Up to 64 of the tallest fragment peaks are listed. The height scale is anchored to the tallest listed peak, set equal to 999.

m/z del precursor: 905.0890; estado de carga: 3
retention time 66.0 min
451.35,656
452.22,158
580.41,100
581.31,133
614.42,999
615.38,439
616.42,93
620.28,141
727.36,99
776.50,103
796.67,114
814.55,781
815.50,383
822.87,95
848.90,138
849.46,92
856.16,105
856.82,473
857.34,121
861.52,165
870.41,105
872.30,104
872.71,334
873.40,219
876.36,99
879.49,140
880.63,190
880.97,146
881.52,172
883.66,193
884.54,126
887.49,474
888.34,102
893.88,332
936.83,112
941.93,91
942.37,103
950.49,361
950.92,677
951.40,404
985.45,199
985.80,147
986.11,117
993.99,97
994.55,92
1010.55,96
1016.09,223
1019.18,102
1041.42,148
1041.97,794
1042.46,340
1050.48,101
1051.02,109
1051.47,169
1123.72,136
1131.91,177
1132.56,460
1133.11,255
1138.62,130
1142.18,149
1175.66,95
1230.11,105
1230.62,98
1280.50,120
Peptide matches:
* [TMTpro]-EGETC[Carbamidomethyl]GAEDNDSC[Carbamidomethyl]GISLYK[TMTpro] [confident, 99%]
Modified residues: a TMTpro tag on the N-terminus, carbamidomethylation on C5, carbamidomethylation on C13 and a TMTpro tag on K19; Formula: C99[13C]14H179N25[15N]4O43S2; Share of listed intensity explained: 33%; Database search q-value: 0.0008; Protein: Fibulin-2 (FBLN2, P98095); Species: Homo sapiens; Order not fixed by the main ion series: E1-E3, T4-E8, D9-G14
Peak labels:
451.35 → y1
452.22 → y1 iso1
614.42 → y2
615.38 → y2 iso1
620.28 → b3
727.36 → y3
776.50 → b12-H2O^2
814.55 → y4
815.50 → y4 iso1
893.88 → b14^2
950.49 → b15^2
993.99 → b16^2
1050.48 → b17^2
1138.62 → b8

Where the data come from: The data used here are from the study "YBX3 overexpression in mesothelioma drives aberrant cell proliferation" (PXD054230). The material is from Homo sapiens. OOPS (AGPC phase partition) interfaces and inputs solubilised in RapiGest, reduced, alkylated, trypsin digested, TMTpro labelled, high-pH reverse-phase fractionated; nano-LC C18 on Orbitrap Eclipse, DDA with TMT MS2/MS3. Experimental condition: material: cultured cells; mixed conditions: mesothelioma patient-derived cell lines 7T, 8T, 13T and healthy primary control cells. The peptides result from digestion with trypsin. Fragmentation mode: CID. MS2 resolution: low (0.5 m/z tolerance).